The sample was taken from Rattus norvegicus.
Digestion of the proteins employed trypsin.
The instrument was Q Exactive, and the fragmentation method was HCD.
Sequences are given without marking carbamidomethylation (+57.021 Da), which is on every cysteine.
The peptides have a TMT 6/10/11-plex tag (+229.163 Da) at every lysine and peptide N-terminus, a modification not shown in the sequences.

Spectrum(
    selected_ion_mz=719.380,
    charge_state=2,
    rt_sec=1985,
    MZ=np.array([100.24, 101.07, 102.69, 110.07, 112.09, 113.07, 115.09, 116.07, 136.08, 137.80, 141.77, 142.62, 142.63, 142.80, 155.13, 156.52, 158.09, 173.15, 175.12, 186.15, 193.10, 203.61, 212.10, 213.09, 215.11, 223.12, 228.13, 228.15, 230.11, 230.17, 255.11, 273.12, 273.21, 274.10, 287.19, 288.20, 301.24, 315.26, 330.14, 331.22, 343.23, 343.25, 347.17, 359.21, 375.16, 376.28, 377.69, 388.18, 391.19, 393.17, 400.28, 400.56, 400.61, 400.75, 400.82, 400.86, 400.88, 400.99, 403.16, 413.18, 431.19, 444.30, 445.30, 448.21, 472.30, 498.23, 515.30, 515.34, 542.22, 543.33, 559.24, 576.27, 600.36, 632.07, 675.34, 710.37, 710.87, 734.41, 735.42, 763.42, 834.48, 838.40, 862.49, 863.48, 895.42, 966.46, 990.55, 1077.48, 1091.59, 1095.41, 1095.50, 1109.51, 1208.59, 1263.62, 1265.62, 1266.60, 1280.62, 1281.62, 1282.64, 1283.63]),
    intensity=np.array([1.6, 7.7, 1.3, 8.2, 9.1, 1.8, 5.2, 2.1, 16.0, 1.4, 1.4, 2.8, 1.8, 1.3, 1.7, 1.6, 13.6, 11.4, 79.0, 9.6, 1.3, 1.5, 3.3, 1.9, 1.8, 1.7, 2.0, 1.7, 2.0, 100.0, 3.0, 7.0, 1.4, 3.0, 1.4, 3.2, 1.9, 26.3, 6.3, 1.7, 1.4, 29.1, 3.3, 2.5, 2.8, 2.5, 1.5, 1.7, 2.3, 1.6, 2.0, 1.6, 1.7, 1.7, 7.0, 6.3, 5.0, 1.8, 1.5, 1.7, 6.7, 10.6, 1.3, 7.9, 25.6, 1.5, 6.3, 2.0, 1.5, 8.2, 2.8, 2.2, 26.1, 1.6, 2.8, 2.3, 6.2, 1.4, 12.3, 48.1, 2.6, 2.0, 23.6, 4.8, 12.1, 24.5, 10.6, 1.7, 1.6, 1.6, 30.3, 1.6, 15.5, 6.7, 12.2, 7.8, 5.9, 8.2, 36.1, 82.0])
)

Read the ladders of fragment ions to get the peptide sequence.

The neutral mass is 1436.745 Da for the 2+ precursor at m/z 719.380.

Reading the y ions from the C-terminus, with water plus a proton (19.018) as the start:
y1 175.12: +156.10 = R
y3 347.17: +172.05 = a gap consistent with D + G
y4 448.21: +101.04 = T
y5 576.27: +128.06 = Q
y6 675.34: +99.07 = V
y7 838.40: +163.06 = Y
y8 895.42: +57.02 = G
y9 966.46: +71.04 = A
y10 1095.50: +129.04 = E
From the last y ion to the whole peptide (MH+): 342.25 = L/I with the terminal +229.16

Start at 1.007 (a proton) and follow the b series from the N-terminus:
b1 343.25: +342.24 = L/I with the terminal +229.16
b2 472.30: +129.05 = E
b3 543.33: +71.03 = A
b4 600.36: +57.03 = G
b5 763.42: +163.06 = Y
b6 862.49: +99.07 = V
b7 990.55: +128.06 = Q
b8 1091.59: +101.04 = T
The gap from the last b ion to the whole peptide (MH+, less water) is 328.15, which corresponds to a stretch that the mass alone does not identify

Sequence with mass gaps: LEAGYVQT<172.05>R. L = Leu or Ile.

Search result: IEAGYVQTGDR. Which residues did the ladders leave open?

- GD: calculated 172.048, observed 172.05
Whole peptide: calculated 1436.746 Da, measured 1436.745.

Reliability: confident, 99%
Peak labels:
ion	m/z
imm(Q)	101.07
imm(R-NH3)	112.09
imm(Y)	136.08
y_1-NH3	158.09
y_1	175.12
int. QT-H2O	212.10
int. VQ	228.13
int. QT	230.11
tag ion	230.17
y_2-NH3	273.12
int. TGD	274.10
a_1	315.26
y_3-NH3	330.14
b_1	343.25
y_3	347.17
int. YVQ	391.19
y_4-NH3	431.19
a_2	444.30
y_4	448.21
b_2	472.30
a_3	515.34
b_3	543.33
y_5-NH3	559.24
y_5	576.27
b_4	600.36
y_6	675.34
prec-H2O++	710.37
prec-NH3++	710.87
a_5	735.42
b_5	763.42
y_7	838.40
b_6	862.49
y_8	895.42
y_9	966.46
b_7	990.55
b_8	1091.59
y_10	1095.50